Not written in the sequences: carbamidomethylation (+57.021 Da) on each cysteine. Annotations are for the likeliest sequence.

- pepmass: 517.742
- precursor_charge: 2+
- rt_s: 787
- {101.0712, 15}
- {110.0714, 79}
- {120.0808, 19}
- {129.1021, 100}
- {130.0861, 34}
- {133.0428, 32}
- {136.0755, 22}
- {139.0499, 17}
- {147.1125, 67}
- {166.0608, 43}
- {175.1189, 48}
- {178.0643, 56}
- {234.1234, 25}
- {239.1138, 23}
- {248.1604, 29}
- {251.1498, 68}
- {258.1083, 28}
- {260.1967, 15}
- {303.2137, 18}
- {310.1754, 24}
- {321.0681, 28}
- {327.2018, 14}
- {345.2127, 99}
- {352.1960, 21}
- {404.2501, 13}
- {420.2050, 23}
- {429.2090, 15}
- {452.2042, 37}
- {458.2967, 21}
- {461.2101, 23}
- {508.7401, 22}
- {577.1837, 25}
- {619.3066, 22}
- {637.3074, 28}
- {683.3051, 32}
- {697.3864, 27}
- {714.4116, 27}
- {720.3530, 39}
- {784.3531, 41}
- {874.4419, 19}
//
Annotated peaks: 147.1125 (y1), 248.1604 (y2), 345.2127 (y3), 458.2967 (y4), 714.4116 (y6), 874.4419 (y7), 321.0681 (b2), 577.1837 (b4), 129.1021 (y1-H2O), 130.0861 (y1-NH3), 327.2018 (y3-H2O), 697.3864 (y6-NH3), 429.2090 (y7-NH3 2+), 133.0428 (a1), 508.7401 (precursor-H2O 2+), 101.0712 (imm. Q)
Matches:
1) CCQQLPTK [almost certain, 99%]
Formula: C41H71N13O14S2; Calculated mass: 1033.4685 Da; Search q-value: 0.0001; From protein: LYR motif-containing protein 9 (LYRM9, A8MSI8); Organism: Homo sapiens

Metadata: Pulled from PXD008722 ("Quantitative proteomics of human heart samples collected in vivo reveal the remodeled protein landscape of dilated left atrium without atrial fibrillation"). The specimen is from Homo sapiens. Sample details: material: right atrium biopsy; clinical group: mitral valve regurgitation; fraction: 4. The digest was prepared with trypsin. Fragment spectra were generated by HCD and measured on Q Exactive.